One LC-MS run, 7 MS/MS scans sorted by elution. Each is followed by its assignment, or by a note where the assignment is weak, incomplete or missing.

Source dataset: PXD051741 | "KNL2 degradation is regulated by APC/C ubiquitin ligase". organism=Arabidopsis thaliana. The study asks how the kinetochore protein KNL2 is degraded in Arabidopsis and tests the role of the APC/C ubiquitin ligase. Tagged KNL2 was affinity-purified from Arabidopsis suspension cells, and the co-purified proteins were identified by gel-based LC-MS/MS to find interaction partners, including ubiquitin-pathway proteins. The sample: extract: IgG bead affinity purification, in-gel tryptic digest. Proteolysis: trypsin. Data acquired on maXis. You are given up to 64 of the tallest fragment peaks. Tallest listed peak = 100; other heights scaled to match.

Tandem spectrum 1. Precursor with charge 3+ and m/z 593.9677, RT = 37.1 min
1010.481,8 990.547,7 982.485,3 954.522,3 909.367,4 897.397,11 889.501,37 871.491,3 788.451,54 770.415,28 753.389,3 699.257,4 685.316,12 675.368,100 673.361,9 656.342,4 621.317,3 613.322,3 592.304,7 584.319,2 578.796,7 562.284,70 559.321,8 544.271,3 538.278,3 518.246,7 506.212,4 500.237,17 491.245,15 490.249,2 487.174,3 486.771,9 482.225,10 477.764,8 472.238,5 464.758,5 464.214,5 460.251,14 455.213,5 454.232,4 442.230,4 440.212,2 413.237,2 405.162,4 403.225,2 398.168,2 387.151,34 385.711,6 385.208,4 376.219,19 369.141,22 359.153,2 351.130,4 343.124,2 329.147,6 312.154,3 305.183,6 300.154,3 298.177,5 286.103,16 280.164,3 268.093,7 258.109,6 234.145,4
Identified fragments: 403.23 (y3 +VER); 460.25 (y4 +G); 559.32 (y5 +V); 280.16 (y5++); 673.36 (y6 +N); 770.42 (y7 +P); 385.71 (y7++); 538.28 (b5); 685.32 (b6 +M[+15.9949]); 897.40 (b8 +PD); 1010.48 (b9 +L); 656.34 (y6-NH3); 753.39 (y7-NH3); 621.32 (b6-CH4SO); 982.49 (a9)
Peptide call: VVAHMM[+15.9949]PDLPNVGVER (good, 90%) or VVAHM[+15.9949]MPDLPNVGVER (speculative, 5%)

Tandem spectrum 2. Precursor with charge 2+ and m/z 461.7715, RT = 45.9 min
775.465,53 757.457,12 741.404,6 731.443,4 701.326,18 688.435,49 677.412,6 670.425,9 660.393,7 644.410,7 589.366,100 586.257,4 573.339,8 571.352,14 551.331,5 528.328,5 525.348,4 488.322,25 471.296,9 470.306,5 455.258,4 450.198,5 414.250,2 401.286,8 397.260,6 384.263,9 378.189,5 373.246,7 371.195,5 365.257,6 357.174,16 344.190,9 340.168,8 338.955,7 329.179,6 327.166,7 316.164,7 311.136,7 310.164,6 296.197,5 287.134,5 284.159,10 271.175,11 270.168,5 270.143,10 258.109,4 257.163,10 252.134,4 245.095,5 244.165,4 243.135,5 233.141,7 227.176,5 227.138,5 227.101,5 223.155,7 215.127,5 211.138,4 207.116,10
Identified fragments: 401.29 (y3 +ILR); 488.32 (y4 +S); 589.37 (y5 +T); 688.44 (y6 +V); 775.47 (y7 +S); 271.18 (y2-NH3); 384.26 (y3-NH3); 470.31 (y4-H2O); 471.30 (y4-NH3); 571.35 (y5-H2O); 670.43 (y6-H2O); 757.46 (y7-H2O); 316.16 (b3-H2O); 227.18 (int(IL))
Peptide call: FSVTSILR (firm, 99%)

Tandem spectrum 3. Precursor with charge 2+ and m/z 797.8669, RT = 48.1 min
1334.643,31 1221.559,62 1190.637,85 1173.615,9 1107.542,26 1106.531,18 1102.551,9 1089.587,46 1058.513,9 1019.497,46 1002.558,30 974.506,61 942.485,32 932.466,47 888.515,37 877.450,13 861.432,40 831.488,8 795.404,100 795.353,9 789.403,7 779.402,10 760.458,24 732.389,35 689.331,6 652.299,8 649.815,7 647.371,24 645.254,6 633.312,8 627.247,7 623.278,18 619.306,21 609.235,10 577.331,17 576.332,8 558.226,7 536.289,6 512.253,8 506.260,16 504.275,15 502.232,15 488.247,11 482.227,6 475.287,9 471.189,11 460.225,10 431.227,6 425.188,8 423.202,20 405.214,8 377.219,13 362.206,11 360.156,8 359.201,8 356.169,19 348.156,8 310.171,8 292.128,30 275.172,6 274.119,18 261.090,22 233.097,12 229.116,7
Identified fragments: 504.28 (y4); 619.31 (y5 +D); 732.39 (y6 +L); 861.43 (y7 +E); 932.47 (y8 +A); 1019.50 (y9 +S); 1106.53 (y10 +S); 1221.56 (y11 +D); 1334.64 (y12 +I); 261.09 (b2 +EM); 471.19 (b4-H2O); 558.23 (b5-H2O); 645.25 (b6-H2O); 233.10 (a2); 360.16 (int(MID))
Peptide call: EMIDSSAELDSLER (firm, 99%)

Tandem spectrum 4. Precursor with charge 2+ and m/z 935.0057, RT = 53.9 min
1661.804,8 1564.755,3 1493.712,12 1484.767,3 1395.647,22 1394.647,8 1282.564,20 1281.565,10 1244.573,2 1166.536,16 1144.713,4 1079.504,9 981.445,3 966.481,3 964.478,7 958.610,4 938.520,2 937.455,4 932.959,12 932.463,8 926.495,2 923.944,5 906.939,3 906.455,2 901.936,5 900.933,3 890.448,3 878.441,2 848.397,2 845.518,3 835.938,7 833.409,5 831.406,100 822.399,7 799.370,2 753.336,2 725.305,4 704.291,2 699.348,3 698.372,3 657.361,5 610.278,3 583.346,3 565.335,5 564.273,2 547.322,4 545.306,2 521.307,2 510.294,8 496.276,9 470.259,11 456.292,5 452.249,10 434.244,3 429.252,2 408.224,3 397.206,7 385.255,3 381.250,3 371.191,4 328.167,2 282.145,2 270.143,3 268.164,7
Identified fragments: 385.26 (y3 +PLR); 456.29 (y4 +A); 845.52 (y7 +YLL); 958.61 (y8 +I); 1144.71 (y10 +SV); 835.94 (y14++); 610.28 (b5); 725.31 (b6 +D); 1484.77 (b13); 926.50 (p-NH3++)
Peptide call: VVNC[+57.0215]HDSVIYLLAPLR (good, 90%)

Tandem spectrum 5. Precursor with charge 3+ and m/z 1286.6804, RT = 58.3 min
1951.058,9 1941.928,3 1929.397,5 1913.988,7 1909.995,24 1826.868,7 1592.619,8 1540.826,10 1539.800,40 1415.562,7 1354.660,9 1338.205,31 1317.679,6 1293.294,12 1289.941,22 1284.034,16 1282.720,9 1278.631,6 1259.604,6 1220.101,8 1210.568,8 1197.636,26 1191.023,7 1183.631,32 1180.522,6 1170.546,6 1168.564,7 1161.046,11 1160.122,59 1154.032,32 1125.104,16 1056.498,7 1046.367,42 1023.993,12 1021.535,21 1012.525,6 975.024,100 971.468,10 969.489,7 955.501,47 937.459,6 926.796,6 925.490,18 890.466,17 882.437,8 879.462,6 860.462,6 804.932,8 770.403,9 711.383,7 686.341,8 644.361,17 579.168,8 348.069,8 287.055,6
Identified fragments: 644.36 (y6); 1183.63 (y12); 1539.80 (y16); 770.40 (y16++); 1910.00 (y20); 955.50 (y20++); 804.93 (b17++); 925.49 (b19++ +QL); 975.02 (b20++ +V); 1160.12 (b24++); 1338.21 (b28++); 969.49 (y10-H2O)
Peptide call: KEPSAAPVAASNPFAGIQLVPTTAPASTPVGTNAPLAESK (tentative, 60%)

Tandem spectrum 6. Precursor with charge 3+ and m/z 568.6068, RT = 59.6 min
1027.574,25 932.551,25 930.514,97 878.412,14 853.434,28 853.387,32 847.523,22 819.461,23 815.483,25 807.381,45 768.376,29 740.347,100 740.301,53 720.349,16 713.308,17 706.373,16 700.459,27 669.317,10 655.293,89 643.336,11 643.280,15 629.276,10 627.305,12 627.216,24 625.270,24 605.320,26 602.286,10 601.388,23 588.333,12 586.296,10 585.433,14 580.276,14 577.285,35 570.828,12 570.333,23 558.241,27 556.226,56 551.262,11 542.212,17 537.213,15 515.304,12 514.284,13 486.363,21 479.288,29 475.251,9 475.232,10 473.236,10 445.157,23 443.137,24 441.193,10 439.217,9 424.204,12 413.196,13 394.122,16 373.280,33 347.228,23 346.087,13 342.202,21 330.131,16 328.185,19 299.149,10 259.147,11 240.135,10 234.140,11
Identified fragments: 605.32 (y4); 720.35 (y5 +D); 807.38 (y6 +S); 878.41 (y7 +A); 413.20 (b4); 713.31 (b8); 580.28 (y10-H2O++)
Peptide call: IDSPGGDALASDLMWR (good, 90%)

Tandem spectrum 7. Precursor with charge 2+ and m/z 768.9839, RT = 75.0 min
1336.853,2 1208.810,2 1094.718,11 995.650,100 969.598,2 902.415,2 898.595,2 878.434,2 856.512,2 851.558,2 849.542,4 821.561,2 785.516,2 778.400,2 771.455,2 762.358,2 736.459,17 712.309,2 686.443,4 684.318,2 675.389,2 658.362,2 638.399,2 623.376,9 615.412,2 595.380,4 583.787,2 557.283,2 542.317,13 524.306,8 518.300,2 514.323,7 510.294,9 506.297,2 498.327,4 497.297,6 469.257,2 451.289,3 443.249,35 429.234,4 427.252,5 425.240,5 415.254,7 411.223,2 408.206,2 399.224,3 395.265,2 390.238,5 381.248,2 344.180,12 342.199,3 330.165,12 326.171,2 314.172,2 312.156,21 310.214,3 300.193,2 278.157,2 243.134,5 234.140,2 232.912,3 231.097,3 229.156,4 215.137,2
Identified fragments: 615.41 (y5); 686.44 (y6 +A); 785.52 (y7 +V); 898.60 (y8 +L); 995.65 (y9 +P); 498.33 (y9++); 1094.72 (y10 +V); 1336.85 (y12 +EL); 330.17 (b3 +VTE); 443.25 (b4 +L); 542.32 (b5 +V); 312.16 (b3-H2O); 425.24 (b4-H2O); 524.31 (b5-H2O); 415.25 (a4); 514.32 (a5); 215.14 (int(EL-CO)); 231.10 (int(TE)); 243.13 (int(EL)); 310.21 (int(LVP)); 314.17 (int(AEI)); 326.17 (int(TEL-H2O)); 344.18 (int(TEL)); 381.25 (int(PLVA)); 427.25 (int(AEIL)); 510.29 (int(PLVAE)); 623.38 (int(PLVAEI))
Peptide call: VTELVPLVAEILIK (firm, 99%)